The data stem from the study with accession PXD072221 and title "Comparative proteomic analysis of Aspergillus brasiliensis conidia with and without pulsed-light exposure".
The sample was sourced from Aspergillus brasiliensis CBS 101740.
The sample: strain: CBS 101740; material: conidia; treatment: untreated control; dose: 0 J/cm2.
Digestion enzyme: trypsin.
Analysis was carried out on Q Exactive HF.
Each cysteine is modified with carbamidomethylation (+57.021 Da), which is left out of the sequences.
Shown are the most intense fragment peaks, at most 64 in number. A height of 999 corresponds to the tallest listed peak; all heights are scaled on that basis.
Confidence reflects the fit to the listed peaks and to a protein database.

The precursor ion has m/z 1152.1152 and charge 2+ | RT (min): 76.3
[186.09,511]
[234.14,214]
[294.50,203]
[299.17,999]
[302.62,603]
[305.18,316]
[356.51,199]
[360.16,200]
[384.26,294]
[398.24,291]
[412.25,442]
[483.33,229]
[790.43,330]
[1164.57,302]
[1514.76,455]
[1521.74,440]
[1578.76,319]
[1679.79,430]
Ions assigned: 186.09 (b2); 234.14 (y2); 299.17 (b3); 305.18 (y3); 384.26 (a4); 412.25 (b4); 790.43 (y8); 1164.57 (y12); 1514.76 (y16-64); 1521.74 (y15); 1578.76 (y16)
Rank 1: GQLIVLTGPM[+15.9949]LTTGDELATAASK [probable, 90%]
Precursor error: +3.0 ppm; Bond coverage: 9 of 22; Stretches of unproven order: G1-Q2, V5-T7, P9-L11, T12-D15, E16-A20, S22-K23